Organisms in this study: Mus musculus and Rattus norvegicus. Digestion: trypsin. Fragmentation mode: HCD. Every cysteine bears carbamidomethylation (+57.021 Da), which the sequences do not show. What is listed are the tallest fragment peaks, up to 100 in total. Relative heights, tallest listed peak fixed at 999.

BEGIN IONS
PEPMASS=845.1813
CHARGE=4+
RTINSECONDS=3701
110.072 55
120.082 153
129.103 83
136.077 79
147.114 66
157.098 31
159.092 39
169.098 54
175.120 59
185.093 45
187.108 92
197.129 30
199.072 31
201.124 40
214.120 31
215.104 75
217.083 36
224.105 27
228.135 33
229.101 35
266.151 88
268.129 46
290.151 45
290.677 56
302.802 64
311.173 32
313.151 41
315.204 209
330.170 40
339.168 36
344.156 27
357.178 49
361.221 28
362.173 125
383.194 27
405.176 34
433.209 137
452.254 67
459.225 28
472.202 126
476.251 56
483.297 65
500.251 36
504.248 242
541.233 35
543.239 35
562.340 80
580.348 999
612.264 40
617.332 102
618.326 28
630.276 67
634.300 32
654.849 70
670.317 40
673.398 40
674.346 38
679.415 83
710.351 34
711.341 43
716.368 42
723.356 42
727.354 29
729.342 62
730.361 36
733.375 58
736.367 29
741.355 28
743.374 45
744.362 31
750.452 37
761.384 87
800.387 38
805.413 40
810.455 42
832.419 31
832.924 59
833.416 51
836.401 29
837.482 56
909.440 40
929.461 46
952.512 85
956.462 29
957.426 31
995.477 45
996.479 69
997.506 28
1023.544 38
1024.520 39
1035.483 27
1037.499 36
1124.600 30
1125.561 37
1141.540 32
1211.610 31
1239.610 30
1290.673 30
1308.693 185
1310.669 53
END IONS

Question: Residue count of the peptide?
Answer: It contains 37 residues.

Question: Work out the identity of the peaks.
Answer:
| m/z | ion |
|---|---|
| 147.114 | y1 +K |
| 315.204 | y3 +PA |
| 483.297 | y5 +PA |
| 580.348 | y6 +P |
| 290.677 | y6²⁺ |
| 679.415 | y7 +V |
| 750.452 | y8 +A |
| 837.482 | y9 +S |
| 952.512 | y10 +D |
| 1023.544 | y11 +A |
| 1124.600 | y12 +T |
| 1308.693 | y14 +PS |
| 654.849 | y14²⁺ |
| 215.104 | b2 +DV |
| 362.173 | b3 +F |
| 433.209 | b4 +A |
| 504.248 | b5 +A |
| 617.332 | b6 +L |
| 674.346 | b7 +G |
| 761.384 | b8 +S |
| 129.103 | y1-H2O |
| 201.124 | y2-NH3 |
| 1290.673 | y14-H2O |
| 344.156 | b3-H2O |
| 743.374 | b8-H2O |
| 187.108 | a2 |
| 476.251 | a5 |
| 157.098 | int(SP-CO) |
| 169.098 | int(PA) |
| 185.093 | int(SP) |
| 197.129 | int(VP) |
| 199.072 | int(SE-H2O) |
| 217.083 | int(SE) |
| 266.151 | int(PAP) |
| 290.151 | int(FAA) |
| 313.151 | int(GSPA) |
| 330.170 | int(SEL) |
| 357.178 | int(APST) |
| 472.202 | int(PSTAD) |
| 120.082 | imm(F) |

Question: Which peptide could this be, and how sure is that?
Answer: DVFAALGSPAPATGASGQASELAPSTADSAVPPAPAK - 0.99

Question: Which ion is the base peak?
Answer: The peak at m/z 580.348 is assigned to y6, which represents the last 6 residues (PPAPAK), charge 1+.

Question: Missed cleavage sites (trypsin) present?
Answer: No site was missed.

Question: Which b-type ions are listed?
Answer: b2, b3, b4, b5, b6, b7 and b8.